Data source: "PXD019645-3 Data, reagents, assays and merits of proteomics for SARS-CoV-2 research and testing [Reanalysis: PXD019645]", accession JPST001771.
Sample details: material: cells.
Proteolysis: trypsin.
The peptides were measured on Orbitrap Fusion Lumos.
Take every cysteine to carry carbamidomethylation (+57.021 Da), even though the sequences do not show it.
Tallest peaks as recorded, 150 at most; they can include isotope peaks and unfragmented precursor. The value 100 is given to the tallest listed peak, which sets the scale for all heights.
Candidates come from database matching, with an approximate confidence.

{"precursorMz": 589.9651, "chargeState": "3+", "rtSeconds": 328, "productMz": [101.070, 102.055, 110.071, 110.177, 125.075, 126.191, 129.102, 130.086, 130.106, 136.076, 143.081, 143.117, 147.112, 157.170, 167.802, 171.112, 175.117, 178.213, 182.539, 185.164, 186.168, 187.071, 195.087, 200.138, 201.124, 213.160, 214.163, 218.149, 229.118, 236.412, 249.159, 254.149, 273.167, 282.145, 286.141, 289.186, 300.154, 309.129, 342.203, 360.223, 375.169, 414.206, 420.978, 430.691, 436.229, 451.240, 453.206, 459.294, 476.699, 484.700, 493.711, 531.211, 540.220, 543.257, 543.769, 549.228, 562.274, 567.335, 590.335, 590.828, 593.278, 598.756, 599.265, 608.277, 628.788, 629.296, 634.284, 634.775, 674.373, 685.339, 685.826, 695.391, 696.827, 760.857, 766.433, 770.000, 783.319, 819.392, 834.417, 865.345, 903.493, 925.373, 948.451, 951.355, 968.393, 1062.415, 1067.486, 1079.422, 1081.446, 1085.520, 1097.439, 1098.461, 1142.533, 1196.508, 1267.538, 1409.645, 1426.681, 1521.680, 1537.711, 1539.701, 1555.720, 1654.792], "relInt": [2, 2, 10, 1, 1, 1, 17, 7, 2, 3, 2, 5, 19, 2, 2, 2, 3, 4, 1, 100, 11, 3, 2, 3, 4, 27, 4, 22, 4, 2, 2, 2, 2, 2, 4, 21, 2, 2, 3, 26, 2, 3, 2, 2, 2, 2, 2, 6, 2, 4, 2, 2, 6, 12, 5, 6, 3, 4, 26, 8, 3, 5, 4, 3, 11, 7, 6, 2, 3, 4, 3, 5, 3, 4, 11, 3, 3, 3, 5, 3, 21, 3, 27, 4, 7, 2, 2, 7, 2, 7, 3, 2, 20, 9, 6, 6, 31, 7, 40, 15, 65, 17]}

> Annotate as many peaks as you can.
147.112  y1 +K
218.149  y2 +A
289.186  y3 +A
360.223  y4 +A
459.294  y5 +V
674.373  y7 +SQ
834.417  y8 +C
948.451  y9 +N
1085.520  y10 +H
543.257  y10(2+)
1142.533  y11 +G
628.788  y12(2+) +N
685.339  y13(2+) +L
1426.681  y14 +G
1555.720  y15 +E
1654.792  y16 +V
213.160  b2 +LV
342.203  b3 +E
129.102  y1-H2O
130.086  y1-NH3
200.138  y2-H2O
201.124  y2-NH3
1067.486  y10-H2O
1409.645  y14-NH3
1537.711  y15-H2O
819.392  y16-NH3(2+)
185.164  a2
143.081  int(AA)
143.117  int(GL-CO)
171.112  int(GL)
187.071  int(EG)
195.087  int(GH)
229.118  int(VE)
282.145  int(EGL-H2O)
286.141  int(VEG)
300.154  int(EGL)
309.129  int(NGH)
101.070  imm Q
102.055  imm E
110.071  imm H
130.106  y1-H2O isotope
186.168  a2 isotope
214.163  b2 isotope

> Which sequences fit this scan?
#1 LVEGLNGHNCSQVAAAK, probability 99%

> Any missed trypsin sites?
Zero missed sites.

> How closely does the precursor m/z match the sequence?
The theoretical value, m/z 589.9651, yields a relative error of +0.1 ppm.

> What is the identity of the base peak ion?
It is a2 at m/z 185.164: the first 2 residues (LV), charge 1+, minus CO.

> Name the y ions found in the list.
y1, y2, y3, y4, y5, y7, y8, y9, y10, y11, y12, y13, y14, y15 and y16.